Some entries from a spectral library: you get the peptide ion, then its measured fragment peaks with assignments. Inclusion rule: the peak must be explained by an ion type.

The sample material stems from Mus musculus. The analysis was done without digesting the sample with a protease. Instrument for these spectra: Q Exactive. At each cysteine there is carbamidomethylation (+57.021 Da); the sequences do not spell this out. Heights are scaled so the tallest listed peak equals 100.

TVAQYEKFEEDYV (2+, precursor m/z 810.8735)
102.055 5 Imm-E
118.086 7 y1
120.081 12 Imm-F
136.075 95 Imm-Y
173.128 100 a2
200.102 18 internal AQ
201.123 58 b2
251.102 16 internal DY-CO
272.159 12 b3
277.118 5 internal FE
279.096 8 internal DY
281.149 22 y2
400.218 5 b4
563.281 4 b5
929.425 5 y7
967.487 8 b8
1058.463 7 y8
1096.528 9 b9
1221.521 9 y9
1340.593 28 b11
1420.619 8 y11
How sure: 0.99

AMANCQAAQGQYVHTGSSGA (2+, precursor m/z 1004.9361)
147.076 25 y2
175.090 28 a2
203.084 29 b2
275.080 16 internal NC
289.097 20 internal CQ
346.116 14 internal ANC
360.132 15 internal CQA
388.164 20 b4
474.176 15 internal ANCQ
479.211 16 y6
548.192 18 b5
598.252 19 y7-H2O
616.266 97 y7
715.336 31 y8
730.258 21 b7-NH3
878.391 32 y9
988.443 15 y10-H2O
1063.480 100 y11
1173.517 14 y12-H2O
1191.522 15 y12
1262.573 57 y13
1333.617 44 y14
How sure: 0.99

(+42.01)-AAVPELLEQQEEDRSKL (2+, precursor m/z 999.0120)
185.091 22 b2
199.106 3 internal PE-CO
227.101 9 internal PE
256.164 13 a3
284.159 12 b3
340.185 14 internal PEL
453.269 4 internal PELL
503.328 6 y4
582.311 4 internal PELLE
618.352 3 y5
623.338 2 b6
710.367 2 internal PELLEQ
747.399 2 y6
876.436 5 y7
987.472 2 y8-NH3
1004.498 5 y8
1132.552 7 y9
1243.587 4 y10-H2O
1261.600 8 y10
1374.674 9 y11
1487.759 8 y12
1713.857 100 y14
1812.920 5 y15
1883.948 5 y16
1997.003 90 precursor
How sure: 0.99

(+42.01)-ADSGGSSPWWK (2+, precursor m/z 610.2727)
114.055 60 b1
129.102 96 y1-H2O
130.086 29 y1-NH3
147.112 51 y1
159.091 36 Imm-W
175.071 29 internal SS
229.081 70 b2
284.138 31 internal PW
288.117 22 a3
298.103 38 b3-H2O
333.191 72 y2
355.123 40 b4-H2O
616.322 86 y4
703.352 42 y5
790.385 32 y6
847.407 68 y7
904.427 100 y8
How sure: 0.99